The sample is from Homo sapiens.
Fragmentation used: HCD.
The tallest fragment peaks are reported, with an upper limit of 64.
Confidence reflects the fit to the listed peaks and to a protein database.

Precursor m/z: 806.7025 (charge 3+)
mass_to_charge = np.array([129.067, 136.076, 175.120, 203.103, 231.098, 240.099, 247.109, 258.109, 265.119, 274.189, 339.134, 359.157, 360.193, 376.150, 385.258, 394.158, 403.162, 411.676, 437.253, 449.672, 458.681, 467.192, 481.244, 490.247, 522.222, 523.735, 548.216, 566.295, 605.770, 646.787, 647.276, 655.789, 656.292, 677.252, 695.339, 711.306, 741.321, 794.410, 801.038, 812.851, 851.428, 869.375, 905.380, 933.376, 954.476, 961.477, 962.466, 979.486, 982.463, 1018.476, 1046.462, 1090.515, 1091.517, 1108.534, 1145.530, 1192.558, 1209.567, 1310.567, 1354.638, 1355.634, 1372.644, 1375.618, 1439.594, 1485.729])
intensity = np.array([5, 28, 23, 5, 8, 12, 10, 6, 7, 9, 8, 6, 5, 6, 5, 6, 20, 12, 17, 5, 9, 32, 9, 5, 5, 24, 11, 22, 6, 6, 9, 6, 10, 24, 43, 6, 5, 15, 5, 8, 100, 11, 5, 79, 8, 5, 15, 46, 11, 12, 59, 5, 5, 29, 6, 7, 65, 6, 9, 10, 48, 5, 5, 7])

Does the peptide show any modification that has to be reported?
Yep: oxidation on M2.

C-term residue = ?
R, that is, arginine.

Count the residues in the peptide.
Residues: 19.

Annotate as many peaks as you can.
175.120: y1 +R
274.189: y2 +V
437.253: y3 +Y
566.295: y4 +E
695.339: y5 +E
794.410: y6 +V
851.428: y7 +G
979.486: y8 +Q
490.247: y8++
1108.534: y9 +E
1209.567: y10 +T
1372.644: y11 +Y
1485.729: y12 +I
548.216: b4
677.252: b5 +E
339.134: b5++
403.162: b6++ +Q
933.376: b7 +Q
467.192: b7++
1046.462: b8 +I
523.735: b8++
1310.567: b10 +YT
655.789: b10++
812.851: b13++ +EQG
961.477: y8-H2O
962.466: y8-NH3
481.244: y8-H2O++
1090.515: y9-H2O
1192.558: y10-NH3
1354.638: y11-H2O
741.321: b6-CH4SO
394.158: b6-H2O++
869.375: b7-CH4SO
458.681: b7-NH3++
982.463: b8-CH4SO
1145.530: b9-CH4SO
646.787: b10-H2O++
647.276: b10-NH3++
1375.618: b11-CH4SO
711.306: b11-H2O++
905.380: a7
203.103: internal TE-CO
231.098: internal TE
240.099: internal EQ-H2O
247.109: internal YT-H2O
258.109: internal EQ
265.119: internal YT
359.157: internal TEQ
522.222: internal YTEQ
136.076: imm. Y
656.292: b10++ iso1
1091.517: y9-H2O iso1
1355.634: y11-H2O iso1

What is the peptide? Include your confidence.
RM(+15.99)DEEQQIYTEQGVEEYVR - 99%

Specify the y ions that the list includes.
y1, y2, y3, y4, y5, y6, y7, y8, y9, y10, y11 and y12.

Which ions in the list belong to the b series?
b4, b5, b6, b7, b8, b10 and b13.

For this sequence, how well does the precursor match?
The calculated m/z comes out at 806.7008, for an error of +2.1 ppm.